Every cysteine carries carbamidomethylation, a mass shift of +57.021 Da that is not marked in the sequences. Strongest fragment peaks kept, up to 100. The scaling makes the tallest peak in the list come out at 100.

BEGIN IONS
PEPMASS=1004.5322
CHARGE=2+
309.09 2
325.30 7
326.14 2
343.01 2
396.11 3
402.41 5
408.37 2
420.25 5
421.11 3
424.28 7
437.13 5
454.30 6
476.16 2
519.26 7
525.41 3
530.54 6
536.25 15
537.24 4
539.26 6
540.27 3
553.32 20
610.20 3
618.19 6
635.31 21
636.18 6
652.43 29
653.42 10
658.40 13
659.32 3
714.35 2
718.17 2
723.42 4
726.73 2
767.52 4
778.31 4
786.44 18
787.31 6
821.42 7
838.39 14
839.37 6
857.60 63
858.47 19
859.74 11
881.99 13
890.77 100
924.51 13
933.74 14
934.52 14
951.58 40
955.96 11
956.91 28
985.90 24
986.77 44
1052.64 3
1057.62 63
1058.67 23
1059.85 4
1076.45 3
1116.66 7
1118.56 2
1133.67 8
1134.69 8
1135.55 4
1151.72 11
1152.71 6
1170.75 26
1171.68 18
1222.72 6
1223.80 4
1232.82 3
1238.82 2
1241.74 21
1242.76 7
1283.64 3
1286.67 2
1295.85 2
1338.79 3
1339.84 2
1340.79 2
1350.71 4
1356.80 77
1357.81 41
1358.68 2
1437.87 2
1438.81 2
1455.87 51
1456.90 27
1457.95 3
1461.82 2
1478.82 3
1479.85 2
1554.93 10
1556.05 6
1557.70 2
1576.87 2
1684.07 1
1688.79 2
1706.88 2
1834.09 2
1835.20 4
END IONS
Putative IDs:
- NNPQVVN[Deamidated]AITVAQQQVQR (almost certain, 99%)
Molecular formula: C84H142N28O29
Monoisotopic mass: 2007.0498 Da
Error: +0.0 ppm
Share of listed intensity explained: 72%
Bonds covered: 14 of 17
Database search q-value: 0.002
Neutral mass: 2007.050 Da
What each peak is:
309.09,b3-NH3
402.41,y3
454.30,b4
525.41,a5
536.25,b5-NH3
537.24,b5-NH3 iso1
553.32,b5
635.31,b6-NH3
636.18,b6-NH3 iso1
652.43,b6
653.42,b6 iso1
658.40,y5
659.32,y5 iso1
767.52,b7
786.44,y6
787.31,y6 iso1
821.42,b8-NH3
838.39,b8
839.37,b8 iso1
857.60,y7
858.47,y7 iso1
890.77,y16 2+
951.58,b9
1052.64,b10
1057.62,y9
1058.67,y9 iso1
1133.67,b11-H2O
1151.72,b11
1170.75,y10
1171.68,y10 iso1
1222.72,b12
1241.74,y11
1242.76,y11 iso1
1338.79,y12-H2O
1350.71,b13
1356.80,y12
1357.81,y12 iso1
1437.87,y13-H2O
1438.81,y13-NH3
1455.87,y13
1456.90,y13 iso1
1461.82,b14-NH3
1478.82,b14
1479.85,b14 iso1
1554.93,y14
1556.05,y14 iso1
1834.09,b17

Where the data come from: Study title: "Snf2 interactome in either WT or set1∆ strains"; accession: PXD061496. Species: Saccharomyces cerevisiae. Conditions of this sample: material: Snf2-GFP affinity purification; extract: GFP nanobody pull-down, in-gel trypsin digest. Digested with trypsin. What were the spectra measured on? Orbitrap Fusion. MS2 resolution: low (0.5 m/z tolerance).